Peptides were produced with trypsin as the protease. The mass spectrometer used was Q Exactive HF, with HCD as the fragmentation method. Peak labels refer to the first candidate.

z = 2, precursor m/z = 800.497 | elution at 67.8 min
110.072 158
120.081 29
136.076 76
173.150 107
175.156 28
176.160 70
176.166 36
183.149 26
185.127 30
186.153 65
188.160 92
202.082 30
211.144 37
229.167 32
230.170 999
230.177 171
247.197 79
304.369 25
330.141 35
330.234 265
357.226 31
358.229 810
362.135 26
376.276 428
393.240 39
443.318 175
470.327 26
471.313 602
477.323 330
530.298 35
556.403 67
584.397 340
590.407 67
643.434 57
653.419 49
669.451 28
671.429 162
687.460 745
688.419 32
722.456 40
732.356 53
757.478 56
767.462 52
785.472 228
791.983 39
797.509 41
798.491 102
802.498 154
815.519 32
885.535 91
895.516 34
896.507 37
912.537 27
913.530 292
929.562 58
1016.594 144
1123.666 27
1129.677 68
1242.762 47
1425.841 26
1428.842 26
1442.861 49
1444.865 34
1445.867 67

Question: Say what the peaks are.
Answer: y1 +K[TMT6plex] 376.276, y2 +T 477.323, y3 +L 590.407, y4 +P 687.460, y5 +Q 815.519, y6 +N 929.562, y7 +S 1016.594, y8 +L 1129.677, y9 +L 1242.762, b1 +[TMT6plex]-Q 358.229, b2 +L 471.313, b3 +L 584.397, b4 +S 671.429, b5 +N 785.472, b6 +Q 913.530, b8 +PL 1123.666, y4-H2O 669.451, y5-H2O 797.509, y5-NH3 798.491, y6-NH3 912.537, b4-H2O 653.419, b5-H2O 767.462, b6-H2O 895.516, b6-NH3 896.507, a1 330.234, a2 443.318, a3 556.403, a4 643.434, a5 757.478, a6 885.535, p-NH3²⁺ 791.983, int PL-CO 183.149, int SN 202.082, int PL 211.144, int SNQ 330.141, tag ion 230.170

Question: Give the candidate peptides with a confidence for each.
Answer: [TMT6plex]-QLLSNQPLTK[TMT6plex] (near certain)

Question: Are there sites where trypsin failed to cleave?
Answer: Missed cleavages: none.

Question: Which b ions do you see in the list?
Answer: b1, b2, b3, b4, b5, b6 and b8.

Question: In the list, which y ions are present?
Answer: y1, y2, y3, y4, y5, y6, y7, y8 and y9.